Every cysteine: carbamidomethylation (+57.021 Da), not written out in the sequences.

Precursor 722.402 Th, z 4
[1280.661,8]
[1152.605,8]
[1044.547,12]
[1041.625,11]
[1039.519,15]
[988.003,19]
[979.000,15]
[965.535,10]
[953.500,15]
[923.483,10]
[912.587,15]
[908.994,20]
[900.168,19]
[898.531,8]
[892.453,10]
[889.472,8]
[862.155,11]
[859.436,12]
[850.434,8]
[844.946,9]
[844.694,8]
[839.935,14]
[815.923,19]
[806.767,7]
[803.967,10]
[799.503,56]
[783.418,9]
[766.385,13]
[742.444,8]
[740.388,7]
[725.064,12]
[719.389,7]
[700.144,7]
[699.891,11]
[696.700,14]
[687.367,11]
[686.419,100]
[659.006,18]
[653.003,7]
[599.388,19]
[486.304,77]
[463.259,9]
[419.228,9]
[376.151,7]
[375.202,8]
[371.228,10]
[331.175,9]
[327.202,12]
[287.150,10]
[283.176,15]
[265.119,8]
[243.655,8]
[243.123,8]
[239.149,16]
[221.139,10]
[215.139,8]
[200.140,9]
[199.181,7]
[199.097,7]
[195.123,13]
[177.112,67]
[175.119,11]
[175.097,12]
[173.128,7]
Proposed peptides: {"FGNSSKASLFLQHNVSKEIISLPTLR": "99%"}
Formula: C130H212N36O38; Monoisotopic mass: 2885.5763 Da; Intensity explained: 55%; From protein: Isoleucine--tRNA ligase, cytoplasmic (IleRS, Q8MSW0); Precursor neutral mass: 2885.579 Da
Fragment ions: 175.119 -> y1 | 200.140 -> int(KA) | 215.139 -> int(TL) | 243.655 -> y4(2+) | 371.228 -> int(KEI) | 419.228 -> int(ASLF) | 486.304 -> y4 | 599.388 -> y5 | 659.006 -> b18(3+) | 686.419 -> y6 | 696.700 -> b19(3+) | 766.385 -> b14(2+) | 799.503 -> y7 | 803.967 -> y14(2+) | 815.923 -> b15(2+) | 850.434 -> b16-H2O(2+) | 859.436 -> b16(2+) | 892.453 -> b9 | 912.587 -> y8 | 923.483 -> b17(2+) | 979.000 -> b18-H2O(2+) | 988.003 -> b18(2+) | 1039.519 -> b10 | 1041.625 -> y9 | 1044.547 -> b19(2+) | 1152.605 -> b11 | 1280.661 -> b12

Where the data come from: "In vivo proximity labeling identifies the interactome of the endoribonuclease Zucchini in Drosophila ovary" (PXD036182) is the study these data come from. The biological source of the sample is Drosophila melanogaster. Experimental condition: material: ovary; genotype: transgenic Zucchini-TurboID; treatment: bait: Zucchini-TurboID; extract: streptavidin-enriched biotinylated peptides. Digestion enzyme: trypsin. Acquisition: HCD on Orbitrap Eclipse.